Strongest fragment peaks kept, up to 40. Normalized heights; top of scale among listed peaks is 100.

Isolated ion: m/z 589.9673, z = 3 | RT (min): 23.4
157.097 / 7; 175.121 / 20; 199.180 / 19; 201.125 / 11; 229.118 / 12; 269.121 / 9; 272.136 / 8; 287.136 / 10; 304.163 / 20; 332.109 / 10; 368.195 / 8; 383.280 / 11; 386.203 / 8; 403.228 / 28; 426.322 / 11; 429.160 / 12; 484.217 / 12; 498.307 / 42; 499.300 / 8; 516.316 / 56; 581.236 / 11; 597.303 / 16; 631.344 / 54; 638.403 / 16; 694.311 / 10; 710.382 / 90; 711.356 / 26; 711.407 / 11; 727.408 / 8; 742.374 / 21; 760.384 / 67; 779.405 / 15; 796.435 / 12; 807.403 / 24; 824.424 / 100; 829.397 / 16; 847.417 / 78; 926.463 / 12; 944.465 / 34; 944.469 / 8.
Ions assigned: 175.12 (y1); 304.16 (y2); 403.23 (y3); 516.32 (y4); 631.34 (y5); 760.38 (y6); 847.42 (y7); 944.47 (y8); 383.28 (b3); 498.31 (b4); 710.38 (b6); 824.42 (b7); 287.14 (y2-NH3); 386.20 (y3-NH3); 742.37 (y6-H2O); 829.40 (y7-H2O); 926.46 (y8-H2O); 807.40 (b7-NH3); 199.18 (a2); 796.44 (a7); 201.13 (DI-CO internal); 229.12 (DI internal); 272.14 (RD internal); 332.11 (SED internal); 429.16 (PSED internal); 484.22 (RDPD internal)
Likeliest peptide: IIRDPDNPSEDIVER
Assignment confidence: very strong
Calculated monoisotopic mass: 1766.8799 Da
Intensity explained: 80%
Bonds covered: 11 of 14

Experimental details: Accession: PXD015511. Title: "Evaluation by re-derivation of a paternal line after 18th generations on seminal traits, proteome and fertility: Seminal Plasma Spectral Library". The biological source of the sample is Oryctolagus cuniculus. Recorded for this sample: strain: paternal line R; material: seminal plasma; extract: 1D SDS-PAGE gel slices, in-gel trypsin digest. The enzyme used for digestion was trypsin. Acquisition instrument: TripleTOF 5600.